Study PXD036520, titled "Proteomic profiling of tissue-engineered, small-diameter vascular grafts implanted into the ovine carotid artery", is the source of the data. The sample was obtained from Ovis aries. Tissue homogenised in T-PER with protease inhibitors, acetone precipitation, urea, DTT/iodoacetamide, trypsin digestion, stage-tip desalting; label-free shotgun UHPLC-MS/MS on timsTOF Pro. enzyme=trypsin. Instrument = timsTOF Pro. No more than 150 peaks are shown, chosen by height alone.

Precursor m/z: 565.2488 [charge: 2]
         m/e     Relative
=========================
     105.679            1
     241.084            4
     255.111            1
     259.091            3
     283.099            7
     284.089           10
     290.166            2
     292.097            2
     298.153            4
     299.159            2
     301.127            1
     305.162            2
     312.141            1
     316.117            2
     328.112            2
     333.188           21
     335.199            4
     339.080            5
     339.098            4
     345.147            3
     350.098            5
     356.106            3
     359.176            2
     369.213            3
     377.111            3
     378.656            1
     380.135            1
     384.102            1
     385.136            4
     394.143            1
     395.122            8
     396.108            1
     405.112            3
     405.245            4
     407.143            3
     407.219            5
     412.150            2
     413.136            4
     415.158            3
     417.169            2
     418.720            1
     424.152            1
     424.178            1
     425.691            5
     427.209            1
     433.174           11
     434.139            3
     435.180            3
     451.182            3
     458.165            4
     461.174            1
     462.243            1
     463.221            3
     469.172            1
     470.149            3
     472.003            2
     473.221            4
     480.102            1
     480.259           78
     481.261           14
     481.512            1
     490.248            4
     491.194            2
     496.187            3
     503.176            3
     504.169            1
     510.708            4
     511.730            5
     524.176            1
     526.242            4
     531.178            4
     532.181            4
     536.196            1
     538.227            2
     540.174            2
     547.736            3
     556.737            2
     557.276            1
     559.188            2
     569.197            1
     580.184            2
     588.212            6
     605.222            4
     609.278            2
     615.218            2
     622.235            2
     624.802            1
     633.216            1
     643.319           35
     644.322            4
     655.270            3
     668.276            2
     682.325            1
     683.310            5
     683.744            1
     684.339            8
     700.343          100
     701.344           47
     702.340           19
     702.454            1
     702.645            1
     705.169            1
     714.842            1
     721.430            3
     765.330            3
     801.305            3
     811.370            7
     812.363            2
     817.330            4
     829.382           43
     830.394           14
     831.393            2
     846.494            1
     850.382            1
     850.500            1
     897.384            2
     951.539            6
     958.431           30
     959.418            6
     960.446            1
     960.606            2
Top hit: GNEEGYFGTR - 99%
PTMs: none
Chemical formula: C48H68N14O18
Share of listed intensity explained: 61%
Backbone bonds with an ion: 6 of 9
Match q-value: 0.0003
Neutral mass: 1128.483 Da
Order not shown by the fragments: G1-N2, G8-R10
Matched peaks:
241.084: int. EE-H2O
259.091: int. EE
283.099: b3-H2O
284.089: b3-NH3
316.117: int. EEG
333.188: y3
412.150: b4-H2O
413.136: b4-NH3
462.243: y4-H2O
463.221: y4-NH3
469.172: b5-H2O
470.149: b5-NH3
480.259: y4
481.261: y4 iso1
556.737: parent-NH3++
633.216: b6-NH3
643.319: y5
644.322: y5 iso1
682.325: y6-H2O
683.310: y6-NH3
700.343: y6
701.344: y6 iso1
811.370: y7-H2O
812.363: y7-NH3
829.382: y7
958.431: y8